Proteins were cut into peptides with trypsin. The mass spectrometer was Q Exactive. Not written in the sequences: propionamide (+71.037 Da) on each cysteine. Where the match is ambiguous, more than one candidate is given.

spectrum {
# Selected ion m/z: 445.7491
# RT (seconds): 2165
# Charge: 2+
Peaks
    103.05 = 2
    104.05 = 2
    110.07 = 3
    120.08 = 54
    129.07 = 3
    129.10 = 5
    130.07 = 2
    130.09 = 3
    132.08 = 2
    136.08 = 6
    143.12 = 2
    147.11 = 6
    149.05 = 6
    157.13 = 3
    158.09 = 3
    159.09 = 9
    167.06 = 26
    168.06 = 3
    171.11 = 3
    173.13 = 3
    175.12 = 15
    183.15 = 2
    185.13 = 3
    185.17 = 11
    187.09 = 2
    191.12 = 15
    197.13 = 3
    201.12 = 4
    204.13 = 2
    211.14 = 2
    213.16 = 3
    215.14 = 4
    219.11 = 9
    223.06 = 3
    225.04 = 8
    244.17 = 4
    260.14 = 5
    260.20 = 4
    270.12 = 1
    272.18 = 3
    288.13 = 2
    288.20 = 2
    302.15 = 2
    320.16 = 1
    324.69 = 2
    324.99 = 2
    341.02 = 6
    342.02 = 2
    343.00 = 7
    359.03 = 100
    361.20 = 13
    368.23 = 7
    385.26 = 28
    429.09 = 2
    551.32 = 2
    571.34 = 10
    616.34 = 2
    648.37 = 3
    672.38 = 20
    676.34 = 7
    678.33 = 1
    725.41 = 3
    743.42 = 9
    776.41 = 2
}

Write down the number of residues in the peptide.
Residues: 7.

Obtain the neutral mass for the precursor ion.
That works out to 889.484 Da: (m/z − 1.00728) × 2.

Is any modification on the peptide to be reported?
Modifications to report: none.

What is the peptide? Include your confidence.
FATWPIR - 99%

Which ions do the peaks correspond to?
Imm-F: 120.08
y1-NH3+: 158.09
Imm-W: 159.09
y1+: 175.12
a2+: 191.12
b2+: 219.11
y2+: 288.20
b3-H2O+: 302.15
b3+: 320.16
y3-NH3+: 368.23
y3+: 385.26
y4+: 571.34
y5+: 672.38
y6-H2O+: 725.41
y6+: 743.42

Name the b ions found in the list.
b2 and b3.

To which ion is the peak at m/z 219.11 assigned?
At m/z 219.11: b2+, corresponding to the first 2 residues (FA), charge 1+.

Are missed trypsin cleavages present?
Zero missed sites.

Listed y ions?
y1, y2, y3, y4, y5 and y6.